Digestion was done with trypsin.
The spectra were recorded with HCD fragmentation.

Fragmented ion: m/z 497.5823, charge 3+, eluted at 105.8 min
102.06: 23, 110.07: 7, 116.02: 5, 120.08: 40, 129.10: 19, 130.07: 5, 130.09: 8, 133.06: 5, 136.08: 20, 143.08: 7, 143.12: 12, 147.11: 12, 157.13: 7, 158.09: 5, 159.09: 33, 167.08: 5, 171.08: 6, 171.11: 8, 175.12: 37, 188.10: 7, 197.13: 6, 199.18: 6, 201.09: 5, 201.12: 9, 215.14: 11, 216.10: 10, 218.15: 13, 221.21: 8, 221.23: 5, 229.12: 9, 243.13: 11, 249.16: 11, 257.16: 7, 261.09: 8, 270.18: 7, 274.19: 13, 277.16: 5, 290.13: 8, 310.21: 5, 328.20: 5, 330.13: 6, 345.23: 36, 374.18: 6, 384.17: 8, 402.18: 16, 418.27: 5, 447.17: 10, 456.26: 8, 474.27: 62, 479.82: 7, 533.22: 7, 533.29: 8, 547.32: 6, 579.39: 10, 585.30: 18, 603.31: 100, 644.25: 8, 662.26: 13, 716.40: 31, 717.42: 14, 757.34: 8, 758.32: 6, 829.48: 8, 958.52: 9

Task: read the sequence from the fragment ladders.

Precursor m/z 497.5823 at 3+ works out to 1489.725 Da neutral mass.

y ladder from the C-terminus, baseline water + proton = 19.018:
y1 175.12: +156.10 = R
y2 274.19: +99.07 = V
y3 345.23: +71.04 = A
y4 474.27: +129.04 = E
y5 603.31: +129.04 = E
y6 716.40: +113.09 = L/I
y7 829.48: +113.08 = L/I
y8 958.52: +129.04 = E
Going from the last y ion to the whole peptide (MH+): 532.21 = a gap of unknown composition

b series from the N-terminal end, starting value H+ (1.007):
b2 216.10: +215.09 = a gap, perhaps N + T, or Q + S
b3 402.18: +186.08 = W
b4 533.22: +131.04 = M
b5 662.26: +129.04 = E

What the steps support is [gap 215.09]WMELLEEAVR; they leave the rest open. I and L are not distinguished.

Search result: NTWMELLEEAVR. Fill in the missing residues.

NT accounts for the 215.09 gap (calc. 215.091).
The whole peptide comes to 1489.724 Da, against 1489.725 measured.

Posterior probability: 0.99
Fragment ions: 102.06 (immonium E), 143.12 (internal AV-CO), 158.09 (y(1)-NH3), 159.09 (immonium W), 171.11 (internal AV), 175.12 (y(1)), 188.10 (a(2)), 201.09 (internal EA), 215.14 (internal EL-CO), 216.10 (b(2)), 243.13 (internal EL), 257.16 (y(2)-NH3), 261.09 (internal ME), 274.19 (y(2)), 328.20 (y(3)-NH3), 330.13 (internal EEA), 345.23 (y(3)), 374.18 (internal MEL), 384.17 (b(3)-H2O), 402.18 (b(3)), 447.17 (internal WME), 456.26 (y(4)-H2O), 474.27 (y(4)), 533.22 (b(4)), 585.30 (y(5)-H2O), 603.31 (y(5)), 644.25 (b(5)-H2O), 662.26 (b(5)), 716.40 (y(6)), 757.34 (b(6)-H2O), 758.32 (b(6)-NH3), 829.48 (y(7)), 958.52 (y(8))